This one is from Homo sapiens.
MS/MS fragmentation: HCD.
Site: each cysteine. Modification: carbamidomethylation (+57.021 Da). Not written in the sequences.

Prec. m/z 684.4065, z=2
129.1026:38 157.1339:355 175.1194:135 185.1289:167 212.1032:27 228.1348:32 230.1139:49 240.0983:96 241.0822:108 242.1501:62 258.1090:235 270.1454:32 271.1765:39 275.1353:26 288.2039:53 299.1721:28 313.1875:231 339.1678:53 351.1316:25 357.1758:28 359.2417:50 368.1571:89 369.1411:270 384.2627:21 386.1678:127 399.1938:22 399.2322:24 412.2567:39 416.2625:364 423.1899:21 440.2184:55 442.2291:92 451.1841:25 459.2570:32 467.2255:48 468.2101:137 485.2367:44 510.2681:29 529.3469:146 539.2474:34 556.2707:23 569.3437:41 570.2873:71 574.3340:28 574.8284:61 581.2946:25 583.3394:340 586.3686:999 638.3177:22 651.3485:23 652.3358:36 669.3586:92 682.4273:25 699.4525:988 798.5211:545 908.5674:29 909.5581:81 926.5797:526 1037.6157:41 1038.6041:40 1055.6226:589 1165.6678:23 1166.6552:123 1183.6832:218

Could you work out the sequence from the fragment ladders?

Neutral precursor mass: 1366.798 Da, from m/z 684.4065 at charge 2+.

y-ion ladder, read starting at the C-terminus, from H2O plus a proton (19.018):
y1 175.1194: +156.1016 = R
y2 288.2039: +113.0845 = L/I
y3 359.2417: +71.0378 = A
y4 416.2625: +57.0208 = G
y5 529.3469: +113.0844 = L/I
y6 586.3686: +57.0217 = G
y7 699.4525: +113.0839 = L/I
y8 798.5211: +99.0686 = V
y9 926.5797: +128.0586 = Q
y10 1055.6226: +129.0429 = E
y11 1183.6832: +128.0606 = Q
Going from the last y ion to the whole peptide (MH+): 184.12 = maybe A + L/I; order not shown

b ladder (N-terminus first), start = proton (1.007):
b2 185.1289: +184.1216 = maybe A + L/I; order not shown
b3 313.1875: +128.0586 = Q
b4 442.2291: +129.0416 = E
b5 570.2873: +128.0582 = Q
b6 669.3586: +99.0713 = V

The steps fix [gap 184.1216]QEQVLGLGALR, where a mass stands for residues that they leave open. Read L as L or I.

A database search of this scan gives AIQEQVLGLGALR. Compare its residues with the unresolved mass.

Gap 184.1216 -> AI (184.121)
Calculated mass 1366.793 Da; observed 1366.798 Da.

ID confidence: 99%
Interpreted peaks: 175.1194: y1, 288.2039: y2, 359.2417: y3, 416.2625: y4, 529.3469: y5, 586.3686: y6, 699.4525: y7, 798.5211: y8, 926.5797: y9, 1055.6226: y10, 1183.6832: y11, 185.1289: b2, 313.1875: b3, 442.2291: b4, 570.2873: b5, 669.3586: b6, 271.1765: y2-NH3, 399.2322: y4-NH3, 569.3437: y6-NH3, 682.4273: y7-NH3, 909.5581: y9-NH3, 1037.6157: y10-H2O, 1038.6041: y10-NH3, 1165.6678: y11-H2O, 1166.6552: y11-NH3, 583.3394: y11-H2O++, 651.3485: b6-H2O, 652.3358: b6-NH3, 157.1339: a2, 228.1348: int. QV, 230.1139: int. QE-CO, 240.0983: int. QE-H2O, 242.1501: int. IQ, 258.1090: int. QE, 299.1721: int. GLGA, 339.1678: int. EQV-H2O, 357.1758: int. EQV, 368.1571: int. QEQ-H2O, 386.1678: int. QEQ, 485.2367: int. QEQV